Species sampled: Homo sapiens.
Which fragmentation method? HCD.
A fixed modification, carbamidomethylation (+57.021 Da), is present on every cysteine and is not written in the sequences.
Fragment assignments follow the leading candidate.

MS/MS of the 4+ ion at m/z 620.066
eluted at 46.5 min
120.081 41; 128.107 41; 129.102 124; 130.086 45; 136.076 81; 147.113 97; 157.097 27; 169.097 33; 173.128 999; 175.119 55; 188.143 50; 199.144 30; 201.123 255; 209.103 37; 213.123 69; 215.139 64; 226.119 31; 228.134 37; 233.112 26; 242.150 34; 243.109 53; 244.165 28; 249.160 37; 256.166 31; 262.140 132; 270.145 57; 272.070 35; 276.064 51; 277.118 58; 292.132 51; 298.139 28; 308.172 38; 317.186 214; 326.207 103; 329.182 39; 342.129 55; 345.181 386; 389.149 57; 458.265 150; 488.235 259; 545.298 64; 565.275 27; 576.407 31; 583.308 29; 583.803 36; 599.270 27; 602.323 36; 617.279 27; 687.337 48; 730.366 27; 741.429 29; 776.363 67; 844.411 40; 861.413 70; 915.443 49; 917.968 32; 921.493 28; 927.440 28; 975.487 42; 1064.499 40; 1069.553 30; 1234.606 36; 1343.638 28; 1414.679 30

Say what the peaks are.
147.113: y(1) +K, 262.140: y(2) +D, 488.235: y(4) +PE, 617.279: y(5) +E, 730.366: y(6) +L, 844.411: y(7) +N, 915.443: y(8) +A, 1343.638: y(12), 1414.679: y(13) +A, 776.363: y(14)^2+ +H, 861.413: y(16)^2+ +GI, 917.968: y(17)^2+ +L, 201.123: b(2) +TV, 583.308: b(17)^3+, 129.102: y(1)-H2O, 130.086: y(1)-NH3, 599.270: y(5)-H2O, 270.145: b(3)-H2O, 173.128: a(2), 209.103: int(HA), 228.134: int(NL), 242.150: int(LQ), 243.109: int(QN), 292.132: int(GAY), 308.172: int(GIH), 329.182: int(SLQ), 342.129: int(PED), 136.076: immonium Y

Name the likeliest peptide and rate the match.
TVSLQNLGIHAGAYHANLEPEDK - very strong